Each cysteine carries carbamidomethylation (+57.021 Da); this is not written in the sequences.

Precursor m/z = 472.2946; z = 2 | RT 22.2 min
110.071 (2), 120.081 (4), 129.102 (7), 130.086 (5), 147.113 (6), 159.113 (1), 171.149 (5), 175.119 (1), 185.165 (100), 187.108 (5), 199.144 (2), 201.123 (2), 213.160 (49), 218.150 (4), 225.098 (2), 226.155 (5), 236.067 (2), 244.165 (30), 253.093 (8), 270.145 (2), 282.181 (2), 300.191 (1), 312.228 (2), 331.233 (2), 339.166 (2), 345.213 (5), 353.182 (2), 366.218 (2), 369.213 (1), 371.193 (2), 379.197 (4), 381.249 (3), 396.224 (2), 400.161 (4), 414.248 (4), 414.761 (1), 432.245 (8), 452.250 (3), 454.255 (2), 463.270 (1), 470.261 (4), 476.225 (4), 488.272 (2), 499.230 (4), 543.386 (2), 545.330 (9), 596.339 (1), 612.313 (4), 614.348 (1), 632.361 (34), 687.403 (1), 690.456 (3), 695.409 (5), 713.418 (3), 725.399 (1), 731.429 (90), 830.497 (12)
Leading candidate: LVVSLSTPK (prob. 99%)
Modified residues: none | Theoretical neutral mass: 942.5750 Da | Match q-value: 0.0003 | Measured neutral mass: 942.575 Da
Fragment matches: y1-18 at 129.102 | y1-17 at 130.086 | y1 at 147.113 | int(VS-28) at 159.113 | int(VV-28) at 171.149 | a2 at 185.165 | int(VS) at 187.108 | int(VV) at 199.144 | int(SL) at 201.123 | b2 at 213.160 | y2-18 at 226.155 | y2 at 244.165 | int(VSL-18) at 282.181 | int(VSL) at 300.191 | b3 at 312.228 | y3 at 345.213 | y7^2+ at 366.218 | b4-18 at 381.249 | y4 at 432.245 | y5 at 545.330 | y6-18 at 614.348 | y6 at 632.361 | y7-18 at 713.418 | y7 at 731.429 | y8 at 830.497

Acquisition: The sample: material: biological traces on historical clothing; extract: SDS-PAGE single band, trypsin digest. Enzyme used for proteolysis: trypsin. Acquisition instrument: Orbitrap Astral.